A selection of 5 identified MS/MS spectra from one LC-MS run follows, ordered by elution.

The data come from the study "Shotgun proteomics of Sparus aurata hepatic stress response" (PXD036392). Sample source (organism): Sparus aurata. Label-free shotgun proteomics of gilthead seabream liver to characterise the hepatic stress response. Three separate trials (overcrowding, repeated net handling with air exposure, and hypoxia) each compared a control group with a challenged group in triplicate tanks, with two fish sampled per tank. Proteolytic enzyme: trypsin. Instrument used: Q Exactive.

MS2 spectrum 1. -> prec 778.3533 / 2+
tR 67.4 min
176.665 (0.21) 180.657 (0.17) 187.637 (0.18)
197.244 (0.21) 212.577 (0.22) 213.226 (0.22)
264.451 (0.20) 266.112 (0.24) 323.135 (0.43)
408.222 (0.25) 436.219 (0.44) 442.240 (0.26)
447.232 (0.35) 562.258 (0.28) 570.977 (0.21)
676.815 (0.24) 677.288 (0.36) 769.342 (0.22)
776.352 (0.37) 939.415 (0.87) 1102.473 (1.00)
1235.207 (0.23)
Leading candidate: EGPGLYYVDDNGTR
Certainty: probable
Formula: C67H98N18O25 | Mass error: -1.9 ppm | Explained intensity: 67% | Cleavages seen: 6 of 13
Peaks accounted for:
b3-H2O 266.112
b4-H2O 323.135
b5-H2O 436.219
y4 447.232
y5 562.258
y12-NH3++ 676.815
y6 677.288
parent-H2O++ 769.342
y7 776.352
y8 939.415
y9 1102.473

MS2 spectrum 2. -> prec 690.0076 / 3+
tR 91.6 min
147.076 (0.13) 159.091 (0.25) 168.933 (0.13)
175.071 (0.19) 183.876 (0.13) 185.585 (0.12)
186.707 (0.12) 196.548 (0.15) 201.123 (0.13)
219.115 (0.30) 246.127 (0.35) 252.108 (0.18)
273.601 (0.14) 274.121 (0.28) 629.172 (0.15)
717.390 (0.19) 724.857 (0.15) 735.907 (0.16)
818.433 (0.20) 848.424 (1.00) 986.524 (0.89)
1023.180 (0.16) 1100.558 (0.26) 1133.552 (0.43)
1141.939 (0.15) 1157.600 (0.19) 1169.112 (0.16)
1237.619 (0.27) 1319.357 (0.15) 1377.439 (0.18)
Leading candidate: SSEWLDIHNPATNEVISR
Certainty: probable
Formula: C89H138N26O31 | Mass error: -0.6 ppm | Explained intensity: 35% | Cleavages seen: 6 of 17
Peaks accounted for:
a2 147.076
immonium W 159.091
b2 175.071
y6 717.390
y13-NH3++ 724.857
y7 818.433
y9 986.524
y10 1100.558
y11 1237.619

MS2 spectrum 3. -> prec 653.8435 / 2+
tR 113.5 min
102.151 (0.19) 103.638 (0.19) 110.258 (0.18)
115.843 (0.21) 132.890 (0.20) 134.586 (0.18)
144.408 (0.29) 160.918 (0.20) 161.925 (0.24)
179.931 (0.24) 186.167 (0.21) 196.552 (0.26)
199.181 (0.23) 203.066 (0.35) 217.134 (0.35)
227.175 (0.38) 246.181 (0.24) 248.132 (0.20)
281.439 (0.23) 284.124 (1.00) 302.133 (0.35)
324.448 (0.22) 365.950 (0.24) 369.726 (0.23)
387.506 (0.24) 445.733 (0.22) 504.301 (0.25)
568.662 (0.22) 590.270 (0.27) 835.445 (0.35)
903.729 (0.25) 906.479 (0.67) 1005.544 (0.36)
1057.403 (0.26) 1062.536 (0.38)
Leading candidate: DSVVAGFQWAVK
Certainty: probable
Formula: C61H91N15O17 | Mass error: +0.5 ppm | Explained intensity: 33% | Cleavages seen: 5 of 11
Peaks accounted for:
b2 203.066
y2 246.181
b3-H2O 284.124
b3 302.133
y7 835.445
y8 906.479
y9 1005.544

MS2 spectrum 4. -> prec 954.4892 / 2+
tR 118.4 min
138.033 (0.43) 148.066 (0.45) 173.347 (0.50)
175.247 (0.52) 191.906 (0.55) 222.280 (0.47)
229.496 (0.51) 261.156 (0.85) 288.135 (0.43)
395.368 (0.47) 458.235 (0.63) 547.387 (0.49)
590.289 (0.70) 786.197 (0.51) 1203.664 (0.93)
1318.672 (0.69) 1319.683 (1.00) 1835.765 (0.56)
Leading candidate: SRVDFLQLMIDSQNNK
Certainty: probable
Formula: C81H134N24O27S | Mass error: +3.5 ppm | Explained intensity: 45% | Cleavages seen: 4 of 15
Peaks accounted for:
y2 261.156
b4 458.235
y5 590.289
b10 1203.664
b11 1318.672
b11 M+1 1319.683

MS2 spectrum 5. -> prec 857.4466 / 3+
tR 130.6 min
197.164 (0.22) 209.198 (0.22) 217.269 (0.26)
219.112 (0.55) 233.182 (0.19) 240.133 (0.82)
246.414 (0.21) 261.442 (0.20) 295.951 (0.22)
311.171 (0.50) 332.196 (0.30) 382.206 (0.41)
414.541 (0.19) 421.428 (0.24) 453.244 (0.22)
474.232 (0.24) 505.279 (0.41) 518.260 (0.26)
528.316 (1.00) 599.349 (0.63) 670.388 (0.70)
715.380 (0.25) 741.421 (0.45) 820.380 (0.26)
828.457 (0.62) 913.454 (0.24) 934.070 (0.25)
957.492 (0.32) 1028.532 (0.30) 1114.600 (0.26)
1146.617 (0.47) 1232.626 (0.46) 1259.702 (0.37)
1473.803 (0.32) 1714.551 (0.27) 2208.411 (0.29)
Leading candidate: AFLADPSAFAVAAPAAAAESAAAPAAAAK
Certainty: probable
Formula: C116H180N30O36 | Mass error: +0.1 ppm | Explained intensity: 58% | Cleavages seen: 11 of 28
Peaks accounted for:
b2 219.112
internal AAP 240.133
internal AAPA 311.171
b3 332.196
internal PAAAA 382.206
internal PSAFA 474.232
b5 518.260
y6 528.316
y7 599.349
y8 670.388
y9 741.421
y10 828.457
y11 957.492
y12 1028.532
b13 1232.626
Likely co-fragmented peptide: KLDVLSNDLVINMLK (2+, m/z 857.99): y4 505.279, y10 1146.617, y11 1259.702, y13 1473.803